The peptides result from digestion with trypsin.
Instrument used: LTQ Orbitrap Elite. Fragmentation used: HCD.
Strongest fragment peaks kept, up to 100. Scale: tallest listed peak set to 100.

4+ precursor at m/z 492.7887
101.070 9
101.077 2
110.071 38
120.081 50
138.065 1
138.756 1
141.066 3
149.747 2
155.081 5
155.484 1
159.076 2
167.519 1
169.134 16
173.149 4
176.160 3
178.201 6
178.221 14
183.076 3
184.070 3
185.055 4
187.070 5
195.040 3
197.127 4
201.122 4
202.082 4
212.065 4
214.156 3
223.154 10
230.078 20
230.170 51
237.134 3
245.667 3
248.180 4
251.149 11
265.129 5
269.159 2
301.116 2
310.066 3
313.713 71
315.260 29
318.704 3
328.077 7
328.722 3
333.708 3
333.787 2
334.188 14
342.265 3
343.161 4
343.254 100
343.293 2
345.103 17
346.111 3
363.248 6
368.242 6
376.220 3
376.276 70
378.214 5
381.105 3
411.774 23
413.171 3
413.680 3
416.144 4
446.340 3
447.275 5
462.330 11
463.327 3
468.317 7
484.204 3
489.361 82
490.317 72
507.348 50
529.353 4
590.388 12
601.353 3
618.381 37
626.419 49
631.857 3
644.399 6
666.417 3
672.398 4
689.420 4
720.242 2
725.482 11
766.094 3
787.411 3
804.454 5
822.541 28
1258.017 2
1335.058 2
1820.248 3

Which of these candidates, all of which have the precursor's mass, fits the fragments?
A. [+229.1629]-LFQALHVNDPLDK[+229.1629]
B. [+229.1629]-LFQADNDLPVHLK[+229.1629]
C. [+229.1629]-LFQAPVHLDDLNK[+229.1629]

Answer: B
b and y ions with a match: 5 for A, 12 for B and 6 for C.

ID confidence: very high
Peak assignments:
b1	343.254
y2	489.361
y3 2+	313.713
y1	376.276
whole tag	230.170
immonium F	120.081
y3	626.419
immonium H	110.071
b3	618.381
a1	315.260
y5	822.541
y5 2+	411.774
int. DN	230.078
int. DND	345.103
int. PV-CO	169.134
int. PVH	334.188
a3	590.388
int. HL	251.149
y4	725.482
a2	462.330
int. HL-CO	223.154
immonium Q	101.070
y6 2+	468.317
y4 2+	363.248
int. AD	187.070
int. LPVH	447.275
int. DN-CO	202.082
int. ADND	416.144
b4	689.420
b4-NH3	672.398
int. NDL	343.161
int. PV	197.127
int. VH	237.134
y9-NH3 2+	631.857
b3-NH3	601.353
int. AD-CO	159.076
int. ADN	301.116